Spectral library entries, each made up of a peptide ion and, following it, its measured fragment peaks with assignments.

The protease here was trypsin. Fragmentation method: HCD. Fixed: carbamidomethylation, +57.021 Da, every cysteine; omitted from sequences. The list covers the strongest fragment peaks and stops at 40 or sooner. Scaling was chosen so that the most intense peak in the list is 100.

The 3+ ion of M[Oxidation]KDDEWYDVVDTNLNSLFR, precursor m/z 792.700
mz:159.09 ab:14 = imm W
mz:175.12 ab:12 = y1
mz:178.32 ab:34
mz:187.11 ab:7 = internal-DV-CO
mz:201.12 ab:8 = internal-SL
mz:215.10 ab:7 = internal-DV
mz:263.14 ab:22
mz:279.10 ab:18 = internal-YD
mz:298.14 ab:6
mz:320.16 ab:9
mz:322.19 ab:12 = y2
mz:326.24 ab:11
mz:467.23 ab:9
mz:522.30 ab:15 = y4
mz:550.21 ab:35 = b8++
mz:580.31 ab:7
mz:635.23 ab:12 = b5
mz:636.35 ab:43 = y5
mz:730.37 ab:6
mz:749.43 ab:26 = y6
mz:821.31 ab:33 = b6
mz:863.47 ab:31 = y7
mz:868.76 ab:8
mz:922.96 ab:16
mz:947.50 ab:7 = y8-NH3
mz:964.52 ab:40 = y8
mz:984.38 ab:11 = b7
mz:1035.41 ab:11 = b8-CH4SO
mz:1061.54 ab:14 = y9-H2O
mz:1062.53 ab:20 = y9-NH3
mz:1079.55 ab:100 = y9
mz:1099.40 ab:65 = b8
mz:1134.47 ab:7 = b9-CH4SO
mz:1160.60 ab:7 = y10-H2O
mz:1161.59 ab:13 = y10-NH3
mz:1178.62 ab:49 = y10
mz:1198.47 ab:29 = b9
mz:1277.68 ab:7 = y11
mz:1297.54 ab:6 = b10
mz:1392.71 ab:7 = y12
Match confidence: very high, 99%

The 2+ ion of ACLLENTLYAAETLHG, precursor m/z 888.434
mz:159.09 ab:19
mz:178.32 ab:40
mz:204.08 ab:11 = a2
mz:213.10 ab:43 = y2
mz:215.05 ab:17
mz:216.10 ab:12 = internal-NT
mz:232.07 ab:94 = b2
mz:254.15 ab:44
mz:274.12 ab:10 = internal-CL
mz:284.10 ab:18
mz:301.13 ab:46
mz:326.18 ab:11 = y3
mz:345.16 ab:100 = b3
mz:360.22 ab:12
mz:387.21 ab:10 = internal-CLL
mz:427.23 ab:22 = y4
mz:448.20 ab:31
mz:458.24 ab:16 = b4
mz:556.27 ab:16 = y5
mz:627.31 ab:35 = y6
mz:698.35 ab:46 = y7
mz:728.43 ab:47
mz:843.46 ab:24
mz:861.41 ab:70 = y8
mz:942.52 ab:24
mz:974.49 ab:44 = y9
mz:1071.57 ab:12
mz:1075.54 ab:30 = y10
mz:1158.60 ab:20
mz:1172.56 ab:14 = y11-NH3
mz:1189.58 ab:63 = y11
mz:1215.62 ab:77
mz:1300.61 ab:20 = y12-H2O
mz:1301.61 ab:23 = y12-NH3
mz:1318.63 ab:71 = y12
mz:1328.70 ab:24
mz:1414.69 ab:11 = y13-NH3
mz:1431.71 ab:49 = y13
mz:1475.77 ab:10
mz:1544.79 ab:17 = y14
Match confidence: very high, 99%

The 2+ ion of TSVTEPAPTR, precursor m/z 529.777
mz:110.07 ab:7
mz:129.10 ab:6
mz:147.11 ab:5
mz:161.09 ab:8 = a2
mz:171.08 ab:6 = b2-H2O
mz:175.11 ab:6
mz:175.12 ab:12 = y1
mz:178.32 ab:17
mz:178.32 ab:5
mz:189.09 ab:15 = b2
mz:203.10 ab:9
mz:203.12 ab:5
mz:221.10 ab:11
mz:249.10 ab:24
mz:267.11 ab:18
mz:270.14 ab:22 = b3-H2O
mz:270.18 ab:7
mz:271.16 ab:6 = y5++
mz:285.16 ab:5
mz:288.15 ab:6 = b3
mz:288.20 ab:9
mz:371.19 ab:7 = b4-H2O
mz:406.22 ab:5
mz:464.74 ab:6
mz:487.30 ab:24
mz:513.28 ab:11
mz:518.29 ab:6
mz:520.25 ab:10
mz:541.31 ab:100 = y5
mz:655.33 ab:6
mz:670.35 ab:18 = y6
mz:678.32 ab:22
mz:701.39 ab:6
mz:742.36 ab:18
mz:771.40 ab:60 = y7
mz:791.41 ab:38
mz:812.43 ab:6
mz:829.45 ab:7
mz:855.45 ab:11
mz:870.47 ab:18 = y8
Match confidence: very high, 99%

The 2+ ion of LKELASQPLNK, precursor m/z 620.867
mz:129.10 ab:95 = y1-H2O
mz:147.11 ab:9 = y1
mz:148.47 ab:7
mz:148.48 ab:7
mz:148.49 ab:13
mz:148.50 ab:24
mz:148.51 ab:31
mz:148.52 ab:24
mz:148.52 ab:12
mz:148.53 ab:8
mz:148.54 ab:7
mz:178.31 ab:52
mz:178.32 ab:64
mz:242.19 ab:33 = b2
mz:261.16 ab:12 = y2
mz:286.14 ab:7
mz:298.66 ab:7
mz:371.23 ab:26 = b3
mz:454.26 ab:7 = y4-NH3
mz:463.24 ab:8
mz:470.26 ab:10
mz:471.29 ab:60 = y4
mz:503.45 ab:7
mz:541.03 ab:7
mz:564.32 ab:23 = y10++
mz:582.33 ab:8 = y5-NH3
mz:686.38 ab:31 = y6
mz:702.40 ab:15
mz:706.84 ab:8
mz:732.36 ab:16
mz:757.42 ab:44 = y7
mz:770.44 ab:16 = b7
mz:780.06 ab:10
mz:870.50 ab:39 = y8
mz:895.43 ab:17
mz:981.54 ab:10 = y9-H2O
mz:999.55 ab:100 = y9
mz:1014.52 ab:10
mz:1064.78 ab:8
mz:1067.65 ab:7
Match confidence: very high, 99%

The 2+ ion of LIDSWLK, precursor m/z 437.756
mz:110.07 ab:4
mz:120.08 ab:4
mz:129.10 ab:14 = y1-H2O
mz:130.07 ab:3
mz:130.09 ab:6 = y1-NH3
mz:136.08 ab:2
mz:143.12 ab:3
mz:147.11 ab:15 = y1
mz:148.51 ab:2
mz:159.09 ab:43 = imm W
mz:175.12 ab:3
mz:178.32 ab:9
mz:185.16 ab:2
mz:187.09 ab:3
mz:199.18 ab:100 = a2
mz:227.18 ab:10 = b2
mz:229.12 ab:2 = internal-ID
mz:242.19 ab:4 = y2-H2O
mz:246.12 ab:3 = internal-SW-CO
mz:260.20 ab:31 = y2
mz:272.18 ab:4 = internal-WL-CO
mz:274.12 ab:9 = internal-SW
mz:300.17 ab:2 = internal-WL
mz:316.15 ab:4 = internal-IDS
mz:361.15 ab:4
mz:371.13 ab:43 = internal-DSW-H2O
mz:387.20 ab:3 = internal-SWL
mz:389.15 ab:31 = internal-DSW
mz:446.28 ab:13 = y3
mz:456.22 ab:3
mz:474.23 ab:5
mz:484.22 ab:7
mz:502.23 ab:11 = internal-IDSW
mz:533.31 ab:27 = y4
mz:606.34 ab:3
mz:615.31 ab:2 = b5
mz:630.32 ab:7 = y5-H2O
mz:648.33 ab:100 = y5
mz:705.40 ab:2
mz:761.42 ab:39 = y6
Match confidence: very high, 99%

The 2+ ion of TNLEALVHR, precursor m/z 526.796
mz:110.07 ab:7 = imm H
mz:120.08 ab:10
mz:129.07 ab:9
mz:129.10 ab:13
mz:159.09 ab:17
mz:175.12 ab:28 = y1
mz:178.31 ab:8
mz:178.32 ab:22
mz:185.16 ab:8
mz:188.10 ab:7 = a2
mz:199.07 ab:7 = b2-NH3
mz:200.14 ab:7
mz:216.10 ab:93 = b2
mz:243.13 ab:11 = internal-LE
mz:284.16 ab:14
mz:312.18 ab:21 = y2
mz:329.18 ab:16 = b3
mz:411.25 ab:27 = y3
mz:413.20 ab:11
mz:419.25 ab:11 = y7++
mz:426.22 ab:7
mz:476.27 ab:9 = y8++
mz:518.28 ab:12 = prec-NH3++
mz:524.33 ab:39 = y4
mz:539.30 ab:8
mz:566.29 ab:9
mz:595.37 ab:94 = y5
mz:663.35 ab:8
mz:667.36 ab:10
mz:681.32 ab:8
mz:694.32 ab:11
mz:706.40 ab:8 = y6-H2O
mz:724.41 ab:100 = y6
mz:734.39 ab:11
mz:752.36 ab:11
mz:766.43 ab:8
mz:837.49 ab:88 = y7
mz:839.41 ab:12
mz:866.40 ab:9
mz:962.50 ab:16
Match confidence: very high, 99%